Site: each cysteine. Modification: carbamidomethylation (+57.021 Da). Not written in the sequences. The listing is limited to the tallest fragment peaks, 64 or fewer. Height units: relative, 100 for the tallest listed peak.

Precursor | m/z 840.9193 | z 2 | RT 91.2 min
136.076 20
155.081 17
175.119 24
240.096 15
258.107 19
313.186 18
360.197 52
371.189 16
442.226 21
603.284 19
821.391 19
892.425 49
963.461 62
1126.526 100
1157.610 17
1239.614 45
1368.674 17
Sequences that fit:
1. LAQEIYAAFAAGDGAGR	very strong
Modifications: none
Calculated mass: 1679.8267 Da
Bond coverage: 9 of 16
Observed mass: 1679.824 Da
Order not fixed by the main ion series: L1-Q3, F9-A10, A11-D13, G14-G16
Peak identities:
  136.076 imm. Y
  175.119 y1
  240.096 QE-H2O internal
  258.107 QE internal
  313.186 b3
  360.197 y4
  371.189 QEI internal
  442.226 b4
  603.284 y7
  821.391 y9
  892.425 y10
  963.461 y11
  1126.526 y12
  1239.614 y13

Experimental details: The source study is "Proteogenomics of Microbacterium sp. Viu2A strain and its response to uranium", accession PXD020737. The origin of the sample is Microbacterium sp. Proteins separated briefly by SDS-PAGE, excised as polyacrylamide bands, trypsin-digested; peptides analysed by nanoLC-MS/MS on a Q Exactive HF with a 180-min gradient. The sample: strain: Viu2A. Proteolytic enzyme: trypsin. The mass spectrometer was Q Exactive HF.